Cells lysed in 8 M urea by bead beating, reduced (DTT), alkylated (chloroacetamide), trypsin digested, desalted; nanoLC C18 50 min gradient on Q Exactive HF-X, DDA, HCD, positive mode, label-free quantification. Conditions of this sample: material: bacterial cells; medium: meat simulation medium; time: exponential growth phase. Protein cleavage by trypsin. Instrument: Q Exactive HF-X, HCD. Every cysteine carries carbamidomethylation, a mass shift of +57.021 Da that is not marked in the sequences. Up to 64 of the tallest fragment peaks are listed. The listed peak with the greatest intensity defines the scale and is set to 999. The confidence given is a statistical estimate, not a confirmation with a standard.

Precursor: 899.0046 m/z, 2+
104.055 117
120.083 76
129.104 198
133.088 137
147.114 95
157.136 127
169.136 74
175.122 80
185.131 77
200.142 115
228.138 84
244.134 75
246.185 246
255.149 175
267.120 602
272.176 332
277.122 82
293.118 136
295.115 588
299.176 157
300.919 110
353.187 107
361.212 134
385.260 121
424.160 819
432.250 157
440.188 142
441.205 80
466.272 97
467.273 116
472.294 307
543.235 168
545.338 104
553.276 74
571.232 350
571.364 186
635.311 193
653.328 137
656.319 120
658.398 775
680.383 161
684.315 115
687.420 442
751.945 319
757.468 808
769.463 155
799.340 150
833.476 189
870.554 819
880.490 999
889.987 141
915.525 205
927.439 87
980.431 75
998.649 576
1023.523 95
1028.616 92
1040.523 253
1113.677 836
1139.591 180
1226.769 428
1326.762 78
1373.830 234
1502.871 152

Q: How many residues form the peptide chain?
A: Residue count: 15.

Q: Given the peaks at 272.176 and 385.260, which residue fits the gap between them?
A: The residue mass of leucine or isoleucine (L/I) is 113.084, which matches the gap of 113.084.

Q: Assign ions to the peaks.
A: 104.055 is imm M | 120.083 is imm F | 175.122 is y(1) | 244.134 is DK internal | 255.149 is y(2)-NH3 | 267.120 is a(2) | 272.176 is y(2) | 277.122 is EF internal | 293.118 is YE internal | 295.115 is b(2) | 385.260 is y(3) | 424.160 is b(3) | 440.188 is YEF internal | 472.294 is y(4) | 543.235 is a(4) | 553.276 is YEFL internal | 571.232 is b(4) | 571.364 is y(5) | 656.319 is a(5) | 658.398 is y(6) | 684.315 is b(5) | 687.420 is y(12)²⁺ | 751.945 is y(13)²⁺ | 757.468 is y(7) | 799.340 is b(6) | 833.476 is y(14)²⁺ | 870.554 is y(8) | 889.987 is precursor-H2O²⁺ | 927.439 is b(7) | 998.649 is y(9) | 1040.523 is b(8) | 1113.677 is y(10) | 1139.591 is b(9) | 1226.769 is y(11) | 1373.830 is y(12) | 1502.871 is y(13)

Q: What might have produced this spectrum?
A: {"MYEFLDKLVSVSLPR": "90%"}

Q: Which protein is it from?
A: Large ribosomal subunit protein uL5 (rplE, A0A2R7ZU81, Carnobacterium divergens), residues 96 to 110 (shared; other genes: 2).

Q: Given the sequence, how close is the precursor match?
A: From the calculated m/z, 898.9844, an error of +22.5 ppm follows.

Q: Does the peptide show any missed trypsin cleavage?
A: 1 missed: after K7.

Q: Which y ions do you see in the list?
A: y1, y2, y3, y4, y5, y6, y7, y8, y9, y10, y11, y12, y13 and y14.